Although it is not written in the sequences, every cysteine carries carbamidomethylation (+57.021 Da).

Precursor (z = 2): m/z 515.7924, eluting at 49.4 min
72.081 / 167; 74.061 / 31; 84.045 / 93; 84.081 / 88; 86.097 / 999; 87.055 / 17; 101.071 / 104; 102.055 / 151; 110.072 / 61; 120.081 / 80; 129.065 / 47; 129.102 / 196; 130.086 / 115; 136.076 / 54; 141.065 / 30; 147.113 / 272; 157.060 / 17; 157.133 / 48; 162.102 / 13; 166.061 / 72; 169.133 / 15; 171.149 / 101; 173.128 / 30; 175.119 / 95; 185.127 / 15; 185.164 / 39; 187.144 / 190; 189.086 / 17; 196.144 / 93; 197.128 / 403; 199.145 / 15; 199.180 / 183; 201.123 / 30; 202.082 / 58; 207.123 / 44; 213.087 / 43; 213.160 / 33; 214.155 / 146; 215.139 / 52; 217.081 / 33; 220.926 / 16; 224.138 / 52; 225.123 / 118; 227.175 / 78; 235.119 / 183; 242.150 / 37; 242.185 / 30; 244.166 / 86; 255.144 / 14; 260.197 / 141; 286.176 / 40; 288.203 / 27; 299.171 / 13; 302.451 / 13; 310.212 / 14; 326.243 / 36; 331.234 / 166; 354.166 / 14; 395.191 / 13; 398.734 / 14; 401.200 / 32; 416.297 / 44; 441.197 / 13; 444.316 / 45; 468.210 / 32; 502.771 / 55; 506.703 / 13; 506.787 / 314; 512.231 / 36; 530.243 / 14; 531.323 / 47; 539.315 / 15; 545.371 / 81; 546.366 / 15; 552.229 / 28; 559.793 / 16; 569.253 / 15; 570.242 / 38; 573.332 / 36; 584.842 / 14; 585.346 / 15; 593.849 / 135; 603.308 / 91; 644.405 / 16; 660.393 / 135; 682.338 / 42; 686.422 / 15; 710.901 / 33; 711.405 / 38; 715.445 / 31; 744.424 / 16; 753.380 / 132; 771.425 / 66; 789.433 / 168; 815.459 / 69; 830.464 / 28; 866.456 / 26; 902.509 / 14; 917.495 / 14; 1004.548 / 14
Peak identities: {"74.061": "immonium T", "84.045": "immonium E-H2O", "84.081": "immonium K-NH3", "86.097": "immonium L/I", "101.071": "a1", "102.055": "immonium E", "129.102": "y1-H2O", "130.086": "y1-NH3", "147.113": "y1", "157.133": "internal LA-CO", "185.127": "internal LA", "187.144": "internal TL-CO", "189.086": "internal DT-CO", "197.128": "internal TL-H2O", "214.155": "a2", "215.139": "internal TL", "217.081": "internal DT", "224.138": "b2-H2O", "225.123": "b2-NH3", "242.150": "b2", "242.185": "y2-H2O", "260.197": "y2", "286.176": "internal TLA", "331.234": "y3", "354.166": "b3-NH3", "401.200": "internal DTLA", "444.316": "y4", "468.210": "b4-H2O", "506.787": "precursor-H2O^2", "545.371": "y5", "569.253": "b5-H2O", "570.242": "b5-NH3", "660.393": "y6", "682.338": "b6-H2O", "753.380": "b7-H2O", "771.425": "y7-H2O", "789.433": "y7", "866.456": "b8-H2O"}
First choice: QLEDTLALK
Conf.: 0.99
Elemental formula: C45H79N11O16
Mass error: -0.4 ppm
Matched intensity: 63%
Bonds covered: 7 of 8
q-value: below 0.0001
Source protein: G domain-containing protein (107980959, A0A7M7J2Y3)
Residues: 1075-1083
Species: Nasonia vitripennis
Precursor neutral mass: 1029.570 Da
Order not shown by the fragments: Q1-L2

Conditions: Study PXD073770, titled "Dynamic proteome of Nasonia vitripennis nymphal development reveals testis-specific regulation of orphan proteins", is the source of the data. This sample is of Nasonia vitripennis origin. Enzymatic digestion was performed using trypsin. Recorded on Q Exactive HF.